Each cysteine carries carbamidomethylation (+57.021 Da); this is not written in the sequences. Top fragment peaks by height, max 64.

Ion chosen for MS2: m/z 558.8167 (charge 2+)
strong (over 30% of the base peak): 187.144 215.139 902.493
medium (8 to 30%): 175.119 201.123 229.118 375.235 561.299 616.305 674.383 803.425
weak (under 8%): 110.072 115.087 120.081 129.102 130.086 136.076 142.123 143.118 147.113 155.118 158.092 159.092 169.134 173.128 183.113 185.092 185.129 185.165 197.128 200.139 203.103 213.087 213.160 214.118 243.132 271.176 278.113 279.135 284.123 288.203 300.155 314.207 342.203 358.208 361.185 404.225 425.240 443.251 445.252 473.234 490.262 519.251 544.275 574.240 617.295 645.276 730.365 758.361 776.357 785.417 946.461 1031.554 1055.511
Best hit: TIVEIADSIR
Match probability: 0.99
Molecular formula: C48H85N13O17; Calculated monoisotopic mass: 1115.6186 Da; Precursor error: +0.2 ppm; Neutral mass: 1115.619 Da; Stretches of unproven order: T1-I2
Peak labels:
ion	m/z
a2+	187.144
y8+	902.493
b2+	215.139
y7+	803.425
y6+	674.383
y3+	375.235
y5+	561.299
y1+	175.119
VE internal	229.118
SI internal	201.123
y7-H2O+	785.417
y4+	490.262
b3+	314.207
y1-NH3+	158.092
b2-H2O+	197.128
IVE internal	342.203
IV-CO internal	185.165
b4+	443.251
SI-H2O internal	183.113
y2-NH3+	271.176
y2+	288.203
IAD internal	300.155
EI internal	243.132
SI-CO internal	173.128
IV internal	213.160
y5-NH3+	544.275
IA internal	185.129
y4-NH3+	473.234
y3-NH3+	358.208
b4-H2O+	425.240

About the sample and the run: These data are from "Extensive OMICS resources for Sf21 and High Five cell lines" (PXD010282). The study covers Spodoptera frugiperda and Trichoplusia ni. Sample details: strain: Sf21; material: cells; extract: tryptic peptides, high pH reversed-phase prefractionated; method: MaxQuant Andromeda peak list, HCD FTMS. Proteolytic enzyme: trypsin. Peaks come from MaxQuant's processed lists, in which most multiply charged fragments are given as 1+.